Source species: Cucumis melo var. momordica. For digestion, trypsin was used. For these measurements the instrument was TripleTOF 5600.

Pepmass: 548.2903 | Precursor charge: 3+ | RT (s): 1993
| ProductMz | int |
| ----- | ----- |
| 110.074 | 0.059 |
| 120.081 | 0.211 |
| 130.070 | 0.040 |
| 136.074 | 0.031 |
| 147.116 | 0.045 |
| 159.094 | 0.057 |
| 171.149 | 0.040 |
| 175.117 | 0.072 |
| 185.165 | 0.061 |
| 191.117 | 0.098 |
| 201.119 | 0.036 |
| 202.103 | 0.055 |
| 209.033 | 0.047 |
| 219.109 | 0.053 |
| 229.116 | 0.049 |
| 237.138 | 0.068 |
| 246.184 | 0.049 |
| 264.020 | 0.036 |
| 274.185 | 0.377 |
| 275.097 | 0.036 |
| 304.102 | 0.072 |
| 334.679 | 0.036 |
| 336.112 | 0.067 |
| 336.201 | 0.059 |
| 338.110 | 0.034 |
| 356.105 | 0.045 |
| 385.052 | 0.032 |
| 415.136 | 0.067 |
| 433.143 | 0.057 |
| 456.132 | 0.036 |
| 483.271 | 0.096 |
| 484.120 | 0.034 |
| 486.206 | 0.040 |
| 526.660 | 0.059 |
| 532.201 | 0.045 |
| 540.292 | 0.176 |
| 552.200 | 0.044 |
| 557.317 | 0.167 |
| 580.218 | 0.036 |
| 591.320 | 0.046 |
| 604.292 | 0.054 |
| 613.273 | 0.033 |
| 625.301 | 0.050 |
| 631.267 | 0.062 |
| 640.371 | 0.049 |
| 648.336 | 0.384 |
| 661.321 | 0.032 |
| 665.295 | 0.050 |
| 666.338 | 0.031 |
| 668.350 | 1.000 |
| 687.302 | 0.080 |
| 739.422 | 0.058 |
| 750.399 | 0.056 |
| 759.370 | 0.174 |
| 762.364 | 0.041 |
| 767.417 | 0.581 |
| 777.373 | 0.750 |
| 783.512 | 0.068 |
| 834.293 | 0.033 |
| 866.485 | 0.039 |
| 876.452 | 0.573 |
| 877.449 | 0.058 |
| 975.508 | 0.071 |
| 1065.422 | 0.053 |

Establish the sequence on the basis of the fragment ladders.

Given a precursor m/z of 548.2903 and a charge of 3+, the neutral mass equals 1641.849 Da.

The y series goes from the C-terminus, and its starting value is water plus a proton (19.018):
y1 147.116: +128.098 = K
y2 246.184: +99.068 = V
y(n) 591.320: +345.136 = an unread stretch
y(n) 648.336: +57.016 = G
y(n) 777.373: +129.037 = E
y(n) 876.452: +99.079 = V
y(n) 975.508: +99.056 = V
Step from the last y ion to MH+: 667.35 = an unread stretch

Series: b; read from: N-terminus; start: a proton (1.007):
b2 237.138: +236.131 = a gap consistent with H + V
b3 336.201: +99.063 = V
b4 483.271: +147.070 = F
b5 540.292: +57.021 = G
b6 668.350: +128.058 = Q
b7 767.417: +99.067 = V
b8 866.485: +99.068 = V

Putting the steps together: [236.131 Da]VFGQVVEG[345.136 Da]VK. This is not a full sequence.

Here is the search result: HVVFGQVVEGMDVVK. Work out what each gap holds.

HV weighs 236.127, for the gap of 236.131.
MDV weighs 345.136, for the gap of 345.136.
The peptide's calculated mass is 1641.855 Da.

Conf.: 99%
Fragment matches:
* 147.12 = y1
* 246.18 = y2
* 591.32 = y5
* 648.34 = y6
* 777.37 = y7
* 876.45 = y8
* 975.51 = y9
* 237.14 = b2
* 336.20 = b3
* 483.27 = b4
* 540.29 = b5
* 668.35 = b6
* 334.68 = b6²⁺
* 767.42 = b7
* 866.49 = b8
* 759.37 = y7-H2O
* 750.40 = b7-NH3
* 739.42 = a7
* 229.12 = internal VE
* 110.07 = immonium H
* 120.08 = immonium F
* 877.45 = y8 M+1